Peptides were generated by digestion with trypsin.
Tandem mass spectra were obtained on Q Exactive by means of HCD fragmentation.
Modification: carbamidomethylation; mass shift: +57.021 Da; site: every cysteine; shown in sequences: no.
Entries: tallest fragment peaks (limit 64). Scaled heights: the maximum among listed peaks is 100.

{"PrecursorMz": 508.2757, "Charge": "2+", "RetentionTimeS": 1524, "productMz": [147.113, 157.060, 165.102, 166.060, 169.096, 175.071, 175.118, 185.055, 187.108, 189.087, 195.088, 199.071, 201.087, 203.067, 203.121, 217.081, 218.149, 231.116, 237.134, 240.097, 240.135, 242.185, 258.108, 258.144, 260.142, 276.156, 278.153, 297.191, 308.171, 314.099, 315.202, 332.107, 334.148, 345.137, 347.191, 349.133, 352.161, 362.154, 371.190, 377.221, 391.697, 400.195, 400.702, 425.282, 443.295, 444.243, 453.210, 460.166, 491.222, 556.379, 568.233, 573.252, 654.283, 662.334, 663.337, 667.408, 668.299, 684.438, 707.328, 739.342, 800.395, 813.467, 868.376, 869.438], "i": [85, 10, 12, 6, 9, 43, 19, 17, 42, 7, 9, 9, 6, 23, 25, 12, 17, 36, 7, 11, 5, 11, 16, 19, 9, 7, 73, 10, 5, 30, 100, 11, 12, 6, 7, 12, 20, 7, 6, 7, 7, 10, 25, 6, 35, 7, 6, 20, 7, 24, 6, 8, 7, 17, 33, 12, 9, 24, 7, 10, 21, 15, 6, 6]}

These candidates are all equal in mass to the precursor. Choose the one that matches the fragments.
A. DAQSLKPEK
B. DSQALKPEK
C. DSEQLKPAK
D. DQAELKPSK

C: DSEQLKPAK. b and y ions matched: 3 for A, 5 for B, 12 for C and 2 for D.

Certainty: 0.99
Peak labels: y1 = 147.113, internal PA = 169.096, a2 = 175.071, b2-H2O = 185.055, internal SE-CO = 189.087, internal SE-H2O = 199.071, b2 = 203.067, internal SE = 217.081, y2 = 218.149, internal EQ-H2O = 240.097, internal LK = 242.185, internal EQ = 258.108, y3-H2O = 297.191, b3-H2O = 314.099, y3 = 315.202, b3 = 332.107, internal SEQ = 345.137, internal EQL = 371.190, y4 = 443.295, b4 = 460.166, y5 = 556.379, b5 = 573.252, y6-NH3 = 667.408, y6 = 684.438, y7 = 813.467, b8 = 869.438